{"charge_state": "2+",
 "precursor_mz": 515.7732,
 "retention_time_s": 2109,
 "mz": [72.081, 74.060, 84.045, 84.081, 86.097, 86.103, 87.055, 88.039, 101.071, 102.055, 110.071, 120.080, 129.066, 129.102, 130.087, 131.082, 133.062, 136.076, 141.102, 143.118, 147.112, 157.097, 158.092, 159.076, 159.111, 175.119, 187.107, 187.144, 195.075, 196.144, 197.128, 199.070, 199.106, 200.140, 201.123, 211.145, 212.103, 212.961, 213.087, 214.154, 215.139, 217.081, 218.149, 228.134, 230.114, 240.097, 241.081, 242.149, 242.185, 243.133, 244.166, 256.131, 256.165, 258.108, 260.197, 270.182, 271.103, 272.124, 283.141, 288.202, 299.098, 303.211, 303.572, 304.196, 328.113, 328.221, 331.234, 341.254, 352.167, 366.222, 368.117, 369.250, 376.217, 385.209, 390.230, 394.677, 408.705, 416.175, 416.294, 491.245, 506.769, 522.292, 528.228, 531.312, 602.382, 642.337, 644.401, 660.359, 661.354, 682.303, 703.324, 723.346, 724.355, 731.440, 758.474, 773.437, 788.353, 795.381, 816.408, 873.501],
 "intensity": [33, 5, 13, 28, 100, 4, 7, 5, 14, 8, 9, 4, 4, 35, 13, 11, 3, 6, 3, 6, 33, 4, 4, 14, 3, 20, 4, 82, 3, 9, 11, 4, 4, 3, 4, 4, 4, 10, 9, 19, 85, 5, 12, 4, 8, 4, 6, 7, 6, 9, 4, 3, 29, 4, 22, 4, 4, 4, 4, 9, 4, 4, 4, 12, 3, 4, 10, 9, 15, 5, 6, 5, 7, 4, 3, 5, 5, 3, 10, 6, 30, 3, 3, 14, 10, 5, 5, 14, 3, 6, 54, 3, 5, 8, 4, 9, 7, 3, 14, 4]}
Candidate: TLLPDDTQK (0.75) / QELEAELAK (0.05)
Measured neutral mass: 1029.532 Da
Fragment assignments, taking the likeliest candidate: a1 (74.060); immonium Q-NH3 (84.045); immonium K-NH3 (84.081); immonium L/I (86.097); immonium D (88.039); immonium Q (101.071); y1-H2O (129.102); y1-NH3 (130.087); y1 (147.112); a2 (187.144); b2-H2O (197.128); internal-DT-H2O (199.070); internal-LP (211.145); internal-TQ-H2O (212.103); internal-PD (213.087); b2 (215.139); internal-DT (217.081); internal-TQ (230.114); internal-PDD (328.113); b3 (328.221); y6 2+ (352.167); y3 (376.217); y7 2+ (408.705); y4 (491.245); precursor-H2O 2+ (506.769); b5-H2O (522.292); y6 (703.324); y7 (816.408)

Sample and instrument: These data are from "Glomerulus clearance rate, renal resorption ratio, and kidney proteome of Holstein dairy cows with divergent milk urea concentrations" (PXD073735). The sample under study is from Bos taurus. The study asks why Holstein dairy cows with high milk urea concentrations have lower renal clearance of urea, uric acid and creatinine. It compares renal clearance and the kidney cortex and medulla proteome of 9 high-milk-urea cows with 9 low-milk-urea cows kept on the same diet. Conditions of this sample: strain: German Holstein; material: kidney cortex and medulla; medium: total mixed ration, 15% crude protein. The proteins had been digested by trypsin. Analysis was carried out on Q Exactive HF.